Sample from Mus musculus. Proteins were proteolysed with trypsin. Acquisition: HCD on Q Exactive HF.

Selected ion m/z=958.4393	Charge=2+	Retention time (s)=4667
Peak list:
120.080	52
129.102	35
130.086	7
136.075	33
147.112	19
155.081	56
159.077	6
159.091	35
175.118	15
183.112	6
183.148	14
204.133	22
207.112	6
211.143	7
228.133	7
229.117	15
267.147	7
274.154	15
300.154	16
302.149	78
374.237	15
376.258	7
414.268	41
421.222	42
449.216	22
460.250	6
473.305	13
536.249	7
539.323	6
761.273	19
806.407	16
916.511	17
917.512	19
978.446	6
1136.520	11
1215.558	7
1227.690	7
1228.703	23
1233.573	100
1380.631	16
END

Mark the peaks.
147.112	y(1)
204.133	y(2)
374.237	y(4)
473.305	y(5)
806.407	y(8)
978.446	y(10)
1136.520	y(12)
1233.573	y(13)
1380.631	y(14)
536.249	b(5)
129.102	y(1)-H2O
130.086	y(1)-NH3
1215.558	y(13)-H2O
207.112	a(2)
228.133	internal-GLG
302.149	internal-PGF
449.216	internal-PGFF
120.080	F immonium

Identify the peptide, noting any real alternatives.
FSPGFFPGTGDMSDVGLGK
Chance of being right: 0.99

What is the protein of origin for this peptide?
Histone deacetylase 8 (Hdac8, Q8VH37), residues 203 to 221.

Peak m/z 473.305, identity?
The ion y(5) accounts for m/z 473.305: the last 5 residues (VGLGK), charge 1+.